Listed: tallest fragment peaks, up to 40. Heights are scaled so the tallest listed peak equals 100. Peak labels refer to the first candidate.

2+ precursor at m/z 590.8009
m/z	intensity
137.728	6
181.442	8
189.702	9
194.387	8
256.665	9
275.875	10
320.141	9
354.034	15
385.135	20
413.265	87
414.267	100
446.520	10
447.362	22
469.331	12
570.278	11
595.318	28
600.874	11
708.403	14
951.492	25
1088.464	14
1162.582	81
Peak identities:
595.318  y(5)
708.403  y(6)
951.492  y(9)
385.135  b(4)-NH3
Candidates, best first: {"QTDGALSGYIR": "high"}
Modified residues: none
Chemical formula: C50H81N15O18
Calculated monoisotopic mass: 1179.5884 Da
Precursor error: -1.0 ppm
Bonds covered: 3 of 10
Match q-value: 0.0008
Precursor neutral mass: 1179.587 Da

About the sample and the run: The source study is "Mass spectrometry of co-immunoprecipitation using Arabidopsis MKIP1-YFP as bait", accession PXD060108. Taxon: Arabidopsis thaliana. The digest was prepared with trypsin. The peptides were measured on Q Exactive. Charge deconvolution was applied to those fragments whose charge was readable.